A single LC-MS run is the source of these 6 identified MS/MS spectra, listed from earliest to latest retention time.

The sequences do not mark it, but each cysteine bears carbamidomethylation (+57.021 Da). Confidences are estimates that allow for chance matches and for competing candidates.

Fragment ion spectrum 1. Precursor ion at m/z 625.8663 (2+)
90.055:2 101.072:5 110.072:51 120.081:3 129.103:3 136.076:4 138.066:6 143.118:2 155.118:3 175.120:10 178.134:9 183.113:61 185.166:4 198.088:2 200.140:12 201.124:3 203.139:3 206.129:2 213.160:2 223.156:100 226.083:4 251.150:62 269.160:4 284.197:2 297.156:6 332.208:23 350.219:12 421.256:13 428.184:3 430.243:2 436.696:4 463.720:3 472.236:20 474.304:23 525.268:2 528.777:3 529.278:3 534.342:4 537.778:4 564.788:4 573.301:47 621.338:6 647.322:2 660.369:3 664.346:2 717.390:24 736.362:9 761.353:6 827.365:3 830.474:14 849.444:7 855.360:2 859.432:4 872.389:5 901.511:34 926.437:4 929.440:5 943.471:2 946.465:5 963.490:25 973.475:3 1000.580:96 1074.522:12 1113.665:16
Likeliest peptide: HIVAIGADSIVR
Estimated confidence: 0.99
Other candidates: none in contention
Peak identities: {"imm H": 110.072, "y1": 175.120, "SI-H2O internal": 183.113, "IV-CO internal": 185.166, "SI internal": 201.124, "IV internal": 213.160, "a2": 223.156, "b2": 251.150, "IVA internal": 284.197, "b3-H2O": 332.208, "b3": 350.219, "b4": 421.256, "y4": 474.304, "b5": 534.342, "y6": 660.369, "y7": 717.390, "y8": 830.474, "y9": 901.511, "y10": 1000.580, "y11": 1113.665}

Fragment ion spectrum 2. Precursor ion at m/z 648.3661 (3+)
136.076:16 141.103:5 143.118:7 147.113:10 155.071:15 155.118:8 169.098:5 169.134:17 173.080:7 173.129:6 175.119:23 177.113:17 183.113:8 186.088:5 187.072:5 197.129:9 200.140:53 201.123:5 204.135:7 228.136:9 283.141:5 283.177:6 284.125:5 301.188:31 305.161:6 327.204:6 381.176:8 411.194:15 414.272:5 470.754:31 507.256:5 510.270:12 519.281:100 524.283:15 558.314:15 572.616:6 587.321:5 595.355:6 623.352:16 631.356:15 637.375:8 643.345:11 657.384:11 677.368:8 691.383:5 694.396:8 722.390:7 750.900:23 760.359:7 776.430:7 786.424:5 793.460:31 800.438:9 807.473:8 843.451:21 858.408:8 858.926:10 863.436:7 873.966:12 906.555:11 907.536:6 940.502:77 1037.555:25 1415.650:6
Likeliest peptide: VPANQIIGLPPGEVFVHR
Estimated confidence: 0.99
Other candidates: none in contention
Peak identities: {"PA-CO internal": 141.103, "PA internal": 169.098, "a2": 169.134, "y1": 175.119, "AN internal": 186.088, "GE internal": 187.072, "b2": 197.129, "PAN internal": 283.141, "PGE internal": 284.125, "PPGE internal": 381.176, "y8++": 470.754, "b5": 510.270, "y9++": 519.281, "PANQI internal": 524.283, "y4": 558.314, "a6": 595.355, "b6": 623.352, "y5": 657.384, "b8-NH3": 776.430, "y6": 786.424, "b8": 793.460, "y7": 843.451, "y8": 940.502, "y9": 1037.555}

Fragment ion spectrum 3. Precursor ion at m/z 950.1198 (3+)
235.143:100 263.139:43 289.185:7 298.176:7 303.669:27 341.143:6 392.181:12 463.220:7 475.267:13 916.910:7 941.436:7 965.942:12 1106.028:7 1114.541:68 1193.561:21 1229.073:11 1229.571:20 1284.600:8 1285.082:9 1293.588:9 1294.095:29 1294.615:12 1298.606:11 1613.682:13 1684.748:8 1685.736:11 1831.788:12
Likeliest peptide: YIDAGTPTVVFAGEEYGTGSSRDWAAK
Estimated confidence: 0.90
Other candidates: none in contention
Peak identities: {"y3": 289.185, "PTV internal": 298.176, "b3": 392.181, "b4": 463.220, "y4": 475.267, "y18++": 965.942, "y21-NH3++": 1106.028, "y21++": 1114.541, "y23++": 1193.561, "y24++": 1229.073, "y24++ isotope": 1229.571, "y12": 1298.606, "y16": 1684.748}

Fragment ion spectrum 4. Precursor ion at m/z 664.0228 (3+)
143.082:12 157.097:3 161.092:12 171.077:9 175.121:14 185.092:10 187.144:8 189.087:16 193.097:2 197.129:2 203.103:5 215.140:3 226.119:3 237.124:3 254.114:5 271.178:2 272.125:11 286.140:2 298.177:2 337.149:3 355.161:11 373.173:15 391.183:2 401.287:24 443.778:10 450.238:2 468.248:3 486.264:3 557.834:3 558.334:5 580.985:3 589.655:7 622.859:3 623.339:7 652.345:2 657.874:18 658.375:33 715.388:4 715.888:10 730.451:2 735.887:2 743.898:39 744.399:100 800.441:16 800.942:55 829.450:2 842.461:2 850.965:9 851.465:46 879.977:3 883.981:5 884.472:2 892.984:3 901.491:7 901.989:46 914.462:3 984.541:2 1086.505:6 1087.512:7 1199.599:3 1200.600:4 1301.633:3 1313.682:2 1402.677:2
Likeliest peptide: STTTIGDAEIDRTLDILR
Estimated confidence: 0.99
Other candidates: none in contention
Peak identities: {"a2": 161.092, "b2-H2O": 171.077, "y1": 175.121, "b2": 189.087, "y2-NH3": 271.178, "b3-H2O": 272.125, "IGD internal": 286.140, "b4-H2O": 373.173, "b4": 391.183, "y3": 401.287, "y7++": 443.778, "y9++": 557.834, "y11++": 657.874, "y12++": 715.388, "y6": 730.451, "y13++": 743.898, "y14++": 800.441, "y15++": 850.965, "y16-NH3++": 892.984, "y16++": 901.491, "y8-NH3": 984.541, "b11-H2O": 1086.505, "b11-H2O isotope": 1087.512}

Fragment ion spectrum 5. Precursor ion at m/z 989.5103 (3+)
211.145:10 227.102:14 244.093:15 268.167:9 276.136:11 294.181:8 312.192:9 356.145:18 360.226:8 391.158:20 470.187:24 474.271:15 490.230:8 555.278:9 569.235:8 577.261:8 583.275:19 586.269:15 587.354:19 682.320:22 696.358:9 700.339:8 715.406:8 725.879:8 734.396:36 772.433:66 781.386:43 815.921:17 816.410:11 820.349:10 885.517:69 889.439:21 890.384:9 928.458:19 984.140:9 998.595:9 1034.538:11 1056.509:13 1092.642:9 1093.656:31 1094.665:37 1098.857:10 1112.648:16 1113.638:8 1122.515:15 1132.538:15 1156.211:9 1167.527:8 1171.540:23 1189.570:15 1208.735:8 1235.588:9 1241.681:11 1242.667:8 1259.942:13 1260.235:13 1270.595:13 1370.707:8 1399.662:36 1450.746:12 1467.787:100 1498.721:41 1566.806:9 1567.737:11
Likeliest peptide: GSHTGELVFQDVEVPEENILGQLNGGVK at M+1
Estimated confidence: 0.90
Other candidates: none in contention
Peak identities: {"PE internal": 227.102, "QD internal": 244.093, "FQ internal": 276.136, "y6++": 294.181, "PEE internal": 356.145, "y4": 360.226, "PEEN internal": 470.187, "y5": 474.271, "VFQD internal": 490.230, "b6": 569.235, "b11-H2O++": 577.261, "PEENI internal": 583.275, "b11++": 586.269, "y6": 587.354, "b7": 682.320, "PEENIL internal": 696.358, "b13++": 700.339, "y7": 715.406, "y14-NH3++": 725.879, "y14++": 734.396, "y8": 772.433, "b8": 781.386, "y9": 885.517, "b9": 928.458, "y10": 998.595, "b10": 1056.509, "y11": 1112.648, "b11": 1171.540, "y12": 1241.681, "b12": 1270.595, "y13": 1370.707, "b13": 1399.662, "y14-NH3": 1450.746, "y14": 1467.787, "b14": 1498.721}

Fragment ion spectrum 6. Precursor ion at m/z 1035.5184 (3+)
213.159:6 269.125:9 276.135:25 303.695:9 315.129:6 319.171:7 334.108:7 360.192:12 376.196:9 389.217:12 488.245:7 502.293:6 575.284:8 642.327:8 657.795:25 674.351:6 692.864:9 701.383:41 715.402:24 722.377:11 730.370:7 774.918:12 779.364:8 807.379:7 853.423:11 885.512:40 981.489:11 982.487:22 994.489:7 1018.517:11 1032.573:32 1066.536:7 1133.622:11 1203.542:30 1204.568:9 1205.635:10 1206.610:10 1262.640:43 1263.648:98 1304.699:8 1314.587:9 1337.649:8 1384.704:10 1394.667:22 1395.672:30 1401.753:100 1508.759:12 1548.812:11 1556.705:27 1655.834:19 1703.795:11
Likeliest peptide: IHGLSDVMQGEM(ox)LEFPGNTFGLALNLER
Estimated confidence: 0.90
Other candidates: none in contention
Peak identities: {"PGN internal": 269.125, "QGE internal": 315.129, "GEM(ox) internal": 334.108, "FGLA internal": 389.217, "b12++": 657.795, "y13-NH3++": 692.864, "y13++": 701.383, "y6": 715.402, "b7": 722.377, "y14++": 774.918, "b8": 853.423, "y8": 885.512, "b9": 981.489, "y9": 1032.573, "y10": 1133.622, "y12": 1304.699, "b12": 1314.587, "y13-NH3": 1384.704, "y13": 1401.753, "y14": 1548.812, "b14": 1556.705, "b15": 1703.795}

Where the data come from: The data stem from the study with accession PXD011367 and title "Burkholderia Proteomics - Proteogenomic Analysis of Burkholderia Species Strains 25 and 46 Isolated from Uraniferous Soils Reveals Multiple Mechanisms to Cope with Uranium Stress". Taxon: Burkholderia sp. H5.7(2011). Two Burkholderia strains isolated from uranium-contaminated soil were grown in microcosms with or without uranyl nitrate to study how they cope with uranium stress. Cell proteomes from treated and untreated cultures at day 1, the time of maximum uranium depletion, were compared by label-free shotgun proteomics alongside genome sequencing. The sample: strain: SRS-46; genome: SAMN08567954; material: cells; treatment: untreated (no uranium); dose: 0 µM uranium; time: 1 day; medium: 4 M medium with 0.04% yeast extract. Cleaved with trypsin. The spectra were recorded on Q Exactive.